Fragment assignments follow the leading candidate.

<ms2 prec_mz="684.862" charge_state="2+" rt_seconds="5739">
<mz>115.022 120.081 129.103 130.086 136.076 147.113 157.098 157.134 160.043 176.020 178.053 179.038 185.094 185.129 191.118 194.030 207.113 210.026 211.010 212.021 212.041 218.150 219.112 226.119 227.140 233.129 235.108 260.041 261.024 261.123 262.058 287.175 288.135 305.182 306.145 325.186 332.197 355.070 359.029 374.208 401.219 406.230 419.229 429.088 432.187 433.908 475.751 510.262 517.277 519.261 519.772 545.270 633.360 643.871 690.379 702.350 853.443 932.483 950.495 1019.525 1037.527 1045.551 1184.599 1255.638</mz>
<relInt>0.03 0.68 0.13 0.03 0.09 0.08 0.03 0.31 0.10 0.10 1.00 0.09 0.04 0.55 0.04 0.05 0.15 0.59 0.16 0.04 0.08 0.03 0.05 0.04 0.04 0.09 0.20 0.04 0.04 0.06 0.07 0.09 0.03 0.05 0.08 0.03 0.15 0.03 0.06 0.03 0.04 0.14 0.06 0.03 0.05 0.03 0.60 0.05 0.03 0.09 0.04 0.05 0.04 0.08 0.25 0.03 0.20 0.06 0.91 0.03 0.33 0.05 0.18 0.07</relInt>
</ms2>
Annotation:
  120.081 immonium F
  129.103 y(1)-H2O
  130.086 y(1)-NH3
  136.076 immonium Y
  147.113 y(1)
  157.098 int(SP-CO)
  157.134 a(2)
  185.094 int(SP)
  185.129 b(2)
  191.118 int(AF-CO)
  207.113 int(FS-CO)
  218.150 y(2)
  219.112 int(AF)
  233.129 int(PY-CO)
  235.108 int(FS)
  261.123 int(PY)
  287.175 y(3)-H2O
  288.135 int(AFS-H2O)
  305.182 y(3)
  306.145 int(AFS)
  332.197 b(3)
  401.219 b(4)-H2O
  406.230 y(4)
  419.229 b(4)
  432.187 int(PYGN)
  475.751 y(9)^2+
  510.262 y(10)-H2O^2+
  545.270 int(PYGNI)
  633.360 y(6)
  690.379 y(7)
  853.443 y(8)
  932.483 y(9)-H2O
  950.495 y(9)
  1019.525 y(10)-H2O
  1037.527 y(10)
  1184.599 y(11)
  1255.638 y(12)
Putative IDs:
  IAFSPYGNITSAK [99%]
Modifications: none | Molecular formula: C63H97N15O19 | Calculated mass: 1367.7085 Da | Explained intensity: 67% | Organism: Drosophila melanogaster

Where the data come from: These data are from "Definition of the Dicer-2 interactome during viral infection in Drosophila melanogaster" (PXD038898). Origin (species): Drosophila melanogaster. Experimental condition: material: whole adult flies; extract: anti-GFP immunoprecipitate. Enzyme used for proteolysis: trypsin. The data come from Q Exactive.